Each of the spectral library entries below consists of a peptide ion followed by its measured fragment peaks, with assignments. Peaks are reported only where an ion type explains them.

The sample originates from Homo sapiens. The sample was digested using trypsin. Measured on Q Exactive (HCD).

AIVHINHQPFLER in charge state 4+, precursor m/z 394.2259
110.072   0.52 "immonium H"
120.082   0.28 "immonium F"
157.135   0.66 "a2"
175.121   0.41 "y1"
185.130   0.13 "b2"
209.141   0.06 "internal-VH-CO"
217.135   0.12 "internal-PF-CO"
223.157   0.09 "internal-HI-CO"
237.139   0.25 "internal-VH"
245.132   0.07 "internal-PF"
251.155   0.06 "internal-HI"
252.110   0.06 "internal-NH"
304.164   0.19 "y2"
331.187   0.17 "y5++"
350.222   0.12 "internal-IVH"
365.196   0.24 "internal-HIN"
386.217   0.12 "y6-H2O++"
417.252   0.39 "y3"
430.901   0.07 "y10+++"
457.259   0.12 "b8++"
463.752   0.06 "y7++"
464.265   0.10 "internal-VHIN"
564.317   0.23 "y4"
568.797   0.09 "y9-NH3++"
577.325   0.06 "y9++"
645.849   0.10 "y10++"
661.373   1.00 "y5"
772.402   0.11 "y6-NH3"
789.429   0.08 "y6"
ID confidence: almost certain